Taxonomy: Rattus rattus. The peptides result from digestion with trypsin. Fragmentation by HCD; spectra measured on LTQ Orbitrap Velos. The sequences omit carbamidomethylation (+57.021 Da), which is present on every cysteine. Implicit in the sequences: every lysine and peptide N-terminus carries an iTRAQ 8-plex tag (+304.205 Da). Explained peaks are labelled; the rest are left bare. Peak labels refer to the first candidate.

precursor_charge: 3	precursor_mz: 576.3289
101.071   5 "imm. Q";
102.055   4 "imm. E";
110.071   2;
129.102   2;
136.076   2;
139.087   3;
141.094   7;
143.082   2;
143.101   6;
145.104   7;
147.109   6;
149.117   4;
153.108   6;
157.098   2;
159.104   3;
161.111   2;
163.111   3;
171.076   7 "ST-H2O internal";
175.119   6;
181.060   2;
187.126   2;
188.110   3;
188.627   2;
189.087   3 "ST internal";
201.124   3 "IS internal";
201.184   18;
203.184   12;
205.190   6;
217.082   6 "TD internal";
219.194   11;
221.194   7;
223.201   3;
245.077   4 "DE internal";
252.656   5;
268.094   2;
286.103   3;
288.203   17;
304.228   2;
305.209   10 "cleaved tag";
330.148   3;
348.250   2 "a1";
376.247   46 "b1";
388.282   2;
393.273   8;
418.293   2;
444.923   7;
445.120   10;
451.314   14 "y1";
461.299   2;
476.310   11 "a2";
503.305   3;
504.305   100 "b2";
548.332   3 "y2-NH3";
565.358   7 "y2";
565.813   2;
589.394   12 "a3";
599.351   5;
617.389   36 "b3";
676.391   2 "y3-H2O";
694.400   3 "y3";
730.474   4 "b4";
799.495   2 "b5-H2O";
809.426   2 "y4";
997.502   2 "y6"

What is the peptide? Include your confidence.
AQIISTDENK - firm, 99%

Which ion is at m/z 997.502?
Ion y6 is the peak at m/z 997.502: the last 6 residues (STDENK), charge 1+.

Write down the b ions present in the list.
b1, b2, b3 and b4.